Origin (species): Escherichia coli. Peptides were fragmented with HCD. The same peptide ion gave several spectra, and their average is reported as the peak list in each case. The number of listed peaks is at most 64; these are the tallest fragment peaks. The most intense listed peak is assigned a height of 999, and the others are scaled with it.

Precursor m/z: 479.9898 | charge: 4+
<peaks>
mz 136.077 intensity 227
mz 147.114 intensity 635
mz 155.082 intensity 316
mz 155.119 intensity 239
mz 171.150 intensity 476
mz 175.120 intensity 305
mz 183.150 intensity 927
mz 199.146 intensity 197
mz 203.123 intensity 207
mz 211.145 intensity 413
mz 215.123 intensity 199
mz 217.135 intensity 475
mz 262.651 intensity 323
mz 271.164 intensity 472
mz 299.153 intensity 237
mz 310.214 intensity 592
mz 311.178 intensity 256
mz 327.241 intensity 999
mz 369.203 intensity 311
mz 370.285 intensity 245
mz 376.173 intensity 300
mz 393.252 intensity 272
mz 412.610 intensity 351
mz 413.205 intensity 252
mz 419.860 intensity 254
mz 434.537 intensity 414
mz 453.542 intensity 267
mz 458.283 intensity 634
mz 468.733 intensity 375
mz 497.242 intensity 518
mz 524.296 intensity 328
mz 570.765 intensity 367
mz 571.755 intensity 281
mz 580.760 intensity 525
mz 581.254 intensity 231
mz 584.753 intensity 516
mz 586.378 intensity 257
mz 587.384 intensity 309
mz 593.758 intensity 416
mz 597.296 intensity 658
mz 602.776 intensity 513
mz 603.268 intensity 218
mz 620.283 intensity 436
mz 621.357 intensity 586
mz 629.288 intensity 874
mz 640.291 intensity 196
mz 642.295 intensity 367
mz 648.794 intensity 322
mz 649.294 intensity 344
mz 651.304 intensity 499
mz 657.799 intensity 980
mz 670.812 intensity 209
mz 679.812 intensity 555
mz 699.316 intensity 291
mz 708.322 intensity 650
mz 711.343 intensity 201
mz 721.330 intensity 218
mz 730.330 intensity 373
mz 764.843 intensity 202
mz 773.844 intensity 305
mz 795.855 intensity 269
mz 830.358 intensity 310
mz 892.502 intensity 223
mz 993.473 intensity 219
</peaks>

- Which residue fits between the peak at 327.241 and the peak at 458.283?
  Measured gap 131.042 versus residue mass 131.040: a match to methionine (M).

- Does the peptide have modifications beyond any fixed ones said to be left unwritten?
  Yes (a potassium ion in place of a proton on D10).

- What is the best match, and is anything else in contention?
    KVVMTGPSKDNTPMFVK plus a potassium ion in place of a proton (+37.956 Da), site not determined	confident, 99%

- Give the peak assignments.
  147.114: y1
393.252: y3
524.296: y4
262.651: y4^2+
621.357: y5
311.178: y5^2+
602.776: y10^2+
651.304: y11^2+
434.537: y11^3+
679.812: y12^2+
453.542: y12^3+
730.330: y13^2+
795.855: y14^2+
327.241: b3
458.283: b4
648.794: b12^2+
593.758: y10-18^2+
642.295: y11-18^2+
670.812: y12-18^2+
721.330: y13-18^2+
211.145: b2-17
310.214: b3-17
155.119: b3-18^2+
271.164: b5-18^2+
640.291: b12-17^2+
155.082: internal GP
171.150: internal VV-28
199.146: internal VV
376.173: internal PMF
603.268: y10^2+ 13C
649.294: b12^2+ 13C

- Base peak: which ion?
  At m/z 327.241 the ion is b3, which denotes the first 3 residues (KVV), charge 1+.